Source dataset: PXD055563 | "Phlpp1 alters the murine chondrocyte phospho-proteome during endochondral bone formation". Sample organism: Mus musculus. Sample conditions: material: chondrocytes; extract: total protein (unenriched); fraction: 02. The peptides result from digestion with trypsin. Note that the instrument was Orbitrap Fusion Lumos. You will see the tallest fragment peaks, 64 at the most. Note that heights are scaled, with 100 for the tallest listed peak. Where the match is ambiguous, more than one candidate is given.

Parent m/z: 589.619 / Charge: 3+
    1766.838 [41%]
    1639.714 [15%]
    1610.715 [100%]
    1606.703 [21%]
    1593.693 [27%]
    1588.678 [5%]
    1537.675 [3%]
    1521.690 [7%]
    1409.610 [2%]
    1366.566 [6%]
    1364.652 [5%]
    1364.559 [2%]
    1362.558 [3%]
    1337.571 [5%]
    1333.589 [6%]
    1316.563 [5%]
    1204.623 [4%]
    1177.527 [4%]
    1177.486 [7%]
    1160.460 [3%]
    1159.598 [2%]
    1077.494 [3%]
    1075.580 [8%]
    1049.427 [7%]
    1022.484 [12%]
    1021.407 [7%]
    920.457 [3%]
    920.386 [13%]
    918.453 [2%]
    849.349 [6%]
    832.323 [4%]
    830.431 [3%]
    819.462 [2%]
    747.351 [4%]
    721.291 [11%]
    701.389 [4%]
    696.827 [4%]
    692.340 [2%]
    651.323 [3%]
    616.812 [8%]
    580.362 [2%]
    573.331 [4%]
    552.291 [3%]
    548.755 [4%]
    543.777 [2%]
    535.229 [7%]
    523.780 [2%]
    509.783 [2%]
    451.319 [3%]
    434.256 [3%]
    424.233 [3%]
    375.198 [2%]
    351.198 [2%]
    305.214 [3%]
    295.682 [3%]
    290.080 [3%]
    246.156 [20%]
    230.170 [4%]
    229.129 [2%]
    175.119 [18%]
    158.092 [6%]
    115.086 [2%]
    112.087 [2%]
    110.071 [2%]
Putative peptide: (+304.21)-ERQEAQGEC(+57.02)EAR
How sure: near certain
Formula: C63[13C]7H116N22[15N]2O27S; Monoisotopic mass: 1765.8338 Da; Matched intensity: 44%; From protein: Coiled-coil domain-containing protein 102A (Ccdc102a, Q3TMW1)
Identified fragments:
    1766.838 [41%] (precursor)
    1639.714 [15%] (?)
    1610.715 [100%] (?)
    1606.703 [21%] (?)
    1593.693 [27%] (?)
    1588.678 [5%] (?)
    1537.675 [3%] (?)
    1521.690 [7%] (b10)
    1409.610 [2%] (?)
    1366.566 [6%] (?)
    1364.652 [5%] (?)
    1364.559 [2%] (?)
    1362.558 [3%] (?)
    1337.571 [5%] (?)
    1333.589 [6%] (y11)
    1316.563 [5%] (y11-NH3)
    1204.623 [4%] (?)
    1177.527 [4%] (?)
    1177.486 [7%] (y10)
    1160.460 [3%] (y10-NH3)
    1159.598 [2%] (?)
    1077.494 [3%] (?)
    1075.580 [8%] (?)
    1049.427 [7%] (y9)
    1022.484 [12%] (?)
    1021.407 [7%] (?)
    920.457 [3%] (?)
    920.386 [13%] (y8)
    918.453 [2%] (?)
    849.349 [6%] (y7)
    832.323 [4%] (y7-NH3)
    830.431 [3%] (b4-NH3)
    819.462 [2%] (?)
    747.351 [4%] (?)
    721.291 [11%] (y6)
    701.389 [4%] (b3-NH3)
    696.827 [4%] (b9 2+)
    692.340 [2%] (?)
    651.323 [3%] (?)
    616.812 [8%] (b8 2+)
    580.362 [2%] (?)
    573.331 [4%] (b2-NH3)
    552.291 [3%] (b7 2+)
    548.755 [4%] (?)
    543.777 [2%] (b7-NH3 2+)
    535.229 [7%] (y4)
    523.780 [2%] (b6 2+)
    509.783 [2%] (?)
    451.319 [3%] (?)
    434.256 [3%] (b1)
    424.233 [3%] (b4 2+)
    375.198 [2%] (y3)
    351.198 [2%] (b3-NH3 2+)
    305.214 [3%] (whole tag)
    295.682 [3%] (b2 2+)
    290.080 [3%] (?)
    246.156 [20%] (y2)
    230.170 [4%] (?)
    229.129 [2%] (y2-NH3)
    175.119 [18%] (y1)
    158.092 [6%] (y1-NH3)
    115.086 [2%] (?)
    112.087 [2%] (immonium R-NH3)
    110.071 [2%] (?)